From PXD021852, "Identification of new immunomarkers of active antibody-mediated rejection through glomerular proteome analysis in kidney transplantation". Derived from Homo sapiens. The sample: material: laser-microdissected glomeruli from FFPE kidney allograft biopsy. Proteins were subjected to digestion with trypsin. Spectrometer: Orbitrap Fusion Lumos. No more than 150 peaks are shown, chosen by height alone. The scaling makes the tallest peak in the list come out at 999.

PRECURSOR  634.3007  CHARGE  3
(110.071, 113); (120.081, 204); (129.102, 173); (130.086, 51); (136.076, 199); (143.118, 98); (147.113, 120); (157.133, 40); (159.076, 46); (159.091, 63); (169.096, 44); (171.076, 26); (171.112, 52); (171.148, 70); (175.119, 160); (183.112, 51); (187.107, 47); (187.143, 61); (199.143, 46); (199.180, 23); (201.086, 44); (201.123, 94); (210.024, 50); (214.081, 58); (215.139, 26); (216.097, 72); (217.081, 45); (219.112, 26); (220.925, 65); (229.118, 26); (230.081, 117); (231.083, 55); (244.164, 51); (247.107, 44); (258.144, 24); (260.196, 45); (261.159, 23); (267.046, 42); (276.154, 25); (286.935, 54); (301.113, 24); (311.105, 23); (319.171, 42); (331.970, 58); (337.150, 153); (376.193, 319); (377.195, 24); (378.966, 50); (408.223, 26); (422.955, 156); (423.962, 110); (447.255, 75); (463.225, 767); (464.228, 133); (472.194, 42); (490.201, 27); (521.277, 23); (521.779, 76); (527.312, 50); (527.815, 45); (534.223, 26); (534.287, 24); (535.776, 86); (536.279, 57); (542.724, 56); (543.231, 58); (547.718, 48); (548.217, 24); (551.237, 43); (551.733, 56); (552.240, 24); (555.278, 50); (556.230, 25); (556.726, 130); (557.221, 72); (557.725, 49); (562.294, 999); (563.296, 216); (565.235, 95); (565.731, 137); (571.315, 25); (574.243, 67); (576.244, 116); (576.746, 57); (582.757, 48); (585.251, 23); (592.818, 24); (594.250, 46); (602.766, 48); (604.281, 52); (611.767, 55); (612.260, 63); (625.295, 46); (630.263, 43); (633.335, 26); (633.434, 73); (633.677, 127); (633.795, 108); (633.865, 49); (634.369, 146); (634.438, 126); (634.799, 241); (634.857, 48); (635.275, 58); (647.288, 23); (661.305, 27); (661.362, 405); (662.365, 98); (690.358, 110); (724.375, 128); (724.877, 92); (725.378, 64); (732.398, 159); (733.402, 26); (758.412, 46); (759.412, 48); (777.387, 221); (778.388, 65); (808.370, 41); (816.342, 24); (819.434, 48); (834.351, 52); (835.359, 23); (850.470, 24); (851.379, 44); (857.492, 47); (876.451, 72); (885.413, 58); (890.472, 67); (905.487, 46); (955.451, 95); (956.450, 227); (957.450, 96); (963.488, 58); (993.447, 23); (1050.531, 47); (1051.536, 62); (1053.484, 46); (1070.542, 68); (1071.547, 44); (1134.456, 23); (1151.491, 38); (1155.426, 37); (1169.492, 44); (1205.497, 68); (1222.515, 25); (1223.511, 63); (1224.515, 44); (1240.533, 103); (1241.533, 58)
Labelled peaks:
175.119  y1 +R
319.171  y3 +GS
376.193  y4 +G
463.225  y5 +S
562.294  y6 +V
661.362  y7 +V
732.398  y8 +A
819.434  y9 +S
876.451  y10 +G
963.488  y11 +S
490.201  b7
647.288  b8 +R[Deamidated]
851.379  b10 +GF
1169.492  b14
585.251  b14 2+
1240.533  b15 +A
885.413  y20-NH3 2+
472.194  b7-H2O
630.263  b8-NH3
834.351  b10-NH3
1151.491  b14-H2O
576.244  b14-H2O 2+
1222.515  b15-H2O
1223.511  b15-NH3
611.767  b15-H2O 2+
612.260  b15-NH3 2+
661.305  b16-H2O 2+
143.118  int. AV-CO
159.076  int. SA
169.096  int. VS-H2O
171.112  int. AV
171.148  int. VV-CO
187.107  int. VS
199.143  int. VV
216.097  int. GSA
258.144  int. SAV
120.081  imm(F)
377.195  y4 isotope
464.228  y5 isotope
563.296  y6 isotope
576.746  b14-H2O 2+ isotope
662.365  y7 isotope
733.402  y8 isotope
835.359  b10-NH3 isotope
1224.515  b15-NH3 isotope
1241.533  b15 isotope
Peptide: GGGGGGFR[Deamidated]GFSSGSAVVSGGSR
Match probability: 0.90
Intensity explained: 43%; Bonds covered: 13 of 21; From protein: Keratin, type II cytoskeletal 2 epidermal (KRT2, P35908); Residues: 13-34; Organism: Homo sapiens; Residues the ladder does not order: G1-F7, G9-F10, G20-S21